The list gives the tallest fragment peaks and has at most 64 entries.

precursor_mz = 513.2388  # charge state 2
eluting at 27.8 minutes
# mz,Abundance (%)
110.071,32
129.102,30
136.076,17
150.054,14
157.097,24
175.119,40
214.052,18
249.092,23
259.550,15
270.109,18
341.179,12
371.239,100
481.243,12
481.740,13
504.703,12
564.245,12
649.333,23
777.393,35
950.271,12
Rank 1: TM[Oxidation]QYDPVR (confidence 0.98)
Modified residues: oxidation on M2
Calculated monoisotopic mass: 1024.4648 Da
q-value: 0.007
Protein: Extra-cytoplasmic solute receptor protein (bug, Q1LBZ3)
Measured neutral mass: 1024.463 Da
Labelled peaks:
- immonium Y, 136.076
- y1, 175.119
- b2, 249.092
- y3, 371.239
- precursor-CH4SO++, 481.243
- precursor-CH4SO++ iso1, 481.740
- y5, 649.333
- y6, 777.393

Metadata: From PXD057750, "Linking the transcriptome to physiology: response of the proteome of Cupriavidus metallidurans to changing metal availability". Sample from Cupriavidus metallidurans CH34. The digesting enzyme was trypsin. MS/MS on Orbitrap Exploris 480, fragmentation by HCD.